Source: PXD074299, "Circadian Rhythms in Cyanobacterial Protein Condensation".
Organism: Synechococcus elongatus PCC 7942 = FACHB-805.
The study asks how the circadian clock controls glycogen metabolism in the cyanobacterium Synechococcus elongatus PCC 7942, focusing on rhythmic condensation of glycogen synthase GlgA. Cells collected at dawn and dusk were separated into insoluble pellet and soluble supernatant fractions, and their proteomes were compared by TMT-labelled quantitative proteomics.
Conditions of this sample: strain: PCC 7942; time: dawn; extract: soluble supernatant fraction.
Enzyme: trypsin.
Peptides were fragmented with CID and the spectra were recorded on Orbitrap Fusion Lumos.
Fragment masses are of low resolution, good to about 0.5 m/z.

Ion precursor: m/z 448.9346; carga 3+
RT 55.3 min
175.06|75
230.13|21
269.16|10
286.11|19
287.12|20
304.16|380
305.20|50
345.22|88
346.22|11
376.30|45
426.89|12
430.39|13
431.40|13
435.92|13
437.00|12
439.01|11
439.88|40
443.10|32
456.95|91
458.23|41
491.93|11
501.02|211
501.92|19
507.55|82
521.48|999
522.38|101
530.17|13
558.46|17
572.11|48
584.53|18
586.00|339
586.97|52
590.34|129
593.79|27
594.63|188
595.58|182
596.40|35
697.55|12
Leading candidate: [TMT6plex]-DLPK[TMT6plex]EER
How sure: 99%
PTMs: a TMT 6/10/11-plex tag on the N-terminus and a TMT 6/10/11-plex tag on K4 | Theoretical neutral mass: 1343.7815 Da | Protein match: Bicarbonate transport ATP-binding protein CmpC (cmpC, Q55107)
Ions assigned: {"175.06": "y1", "304.16": "y2", "501.02": "y6²⁺", "345.22": "b1", "458.23": "b2", "456.95": "b4²⁺", "521.48": "b5²⁺", "586.00": "b6²⁺", "287.12": "y2-NH3", "443.10": "prec-H2O³⁺"}